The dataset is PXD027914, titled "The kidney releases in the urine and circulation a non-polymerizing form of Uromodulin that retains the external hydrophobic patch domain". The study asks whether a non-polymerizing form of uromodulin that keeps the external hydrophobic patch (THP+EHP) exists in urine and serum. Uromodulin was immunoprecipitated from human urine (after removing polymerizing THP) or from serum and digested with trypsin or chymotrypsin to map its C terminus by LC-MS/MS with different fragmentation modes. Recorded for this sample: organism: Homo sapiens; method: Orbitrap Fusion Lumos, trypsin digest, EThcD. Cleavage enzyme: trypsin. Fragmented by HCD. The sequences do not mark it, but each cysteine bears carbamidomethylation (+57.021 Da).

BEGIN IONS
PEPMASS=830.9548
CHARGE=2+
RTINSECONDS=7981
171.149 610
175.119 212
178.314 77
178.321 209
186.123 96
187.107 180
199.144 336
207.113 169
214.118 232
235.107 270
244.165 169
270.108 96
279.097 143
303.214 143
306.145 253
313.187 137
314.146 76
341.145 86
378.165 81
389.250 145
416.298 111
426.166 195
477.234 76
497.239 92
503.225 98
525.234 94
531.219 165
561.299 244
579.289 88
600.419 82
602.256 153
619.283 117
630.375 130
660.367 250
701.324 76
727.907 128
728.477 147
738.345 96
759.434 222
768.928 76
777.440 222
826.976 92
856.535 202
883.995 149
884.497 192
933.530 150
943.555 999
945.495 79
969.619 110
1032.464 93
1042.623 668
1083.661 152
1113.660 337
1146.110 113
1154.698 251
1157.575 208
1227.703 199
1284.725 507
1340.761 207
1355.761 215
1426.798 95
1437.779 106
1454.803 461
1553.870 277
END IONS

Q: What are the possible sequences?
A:
* AYAAGNAVIAVVGDLTR (confidence 99%)

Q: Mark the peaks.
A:
* 171.149 = internal VV-CO
* 175.119 = y1+
* 199.144 = internal VV
* 207.113 = a2+
* 235.107 = b2+
* 306.145 = b3+
* 314.146 = internal AAGN
* 389.250 = y3+
* 531.219 = b6-NH3+
* 561.299 = y5+
* 602.256 = b7-NH3+
* 619.283 = b7+
* 660.367 = y6+
* 701.324 = b8-NH3+
* 759.434 = y7+
* 943.555 = y9+
* 1042.623 = y10+
* 1113.660 = y11+
* 1227.703 = y12+
* 1284.725 = y13+
* 1355.761 = y14+
* 1426.798 = y15+

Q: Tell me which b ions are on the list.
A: b2, b3 and b7.

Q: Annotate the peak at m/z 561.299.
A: The m/z 561.299 peak is y5+, meaning the last 5 residues (GDLTR), charge 1+.